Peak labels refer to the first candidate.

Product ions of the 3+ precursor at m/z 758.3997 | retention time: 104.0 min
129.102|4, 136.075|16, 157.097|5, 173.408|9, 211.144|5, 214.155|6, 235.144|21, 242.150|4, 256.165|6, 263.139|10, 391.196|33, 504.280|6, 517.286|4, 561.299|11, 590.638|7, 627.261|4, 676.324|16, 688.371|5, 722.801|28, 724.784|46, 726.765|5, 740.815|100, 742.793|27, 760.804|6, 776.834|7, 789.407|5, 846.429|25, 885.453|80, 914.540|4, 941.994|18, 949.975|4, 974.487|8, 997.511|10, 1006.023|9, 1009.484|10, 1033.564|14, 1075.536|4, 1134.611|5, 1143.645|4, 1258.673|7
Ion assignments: {"y6": 688.37, "y8 +LL": 914.54, "y10 +TQ": 1143.65, "y11 +D": 1258.67, "y16++": 885.45, "y17++ +L": 941.99, "y18++ +Q": 1006.02, "b2 +YV": 263.14, "b3 +Q": 391.20, "b4 +L": 504.28, "y1-H2O": 129.10, "a2": 235.14, "int(PADEVD)": 627.26, "immonium Y": 136.08}
Likeliest peptide: YVQLPADEVDTQLLQDAARK
Match confidence: strong, 90%
Modified residues: none | Formula: C99H161N27O34 | Theoretical neutral mass: 2272.1699 Da | Error: +3.2 ppm | Matched intensity: 37% | Precursor neutral mass: 2272.177 Da

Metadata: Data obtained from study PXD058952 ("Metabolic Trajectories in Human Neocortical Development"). The origin of the sample is Homo sapiens. Protease: trypsin. The mass spectrometer used was Orbitrap Fusion, with HCD as the fragmentation method.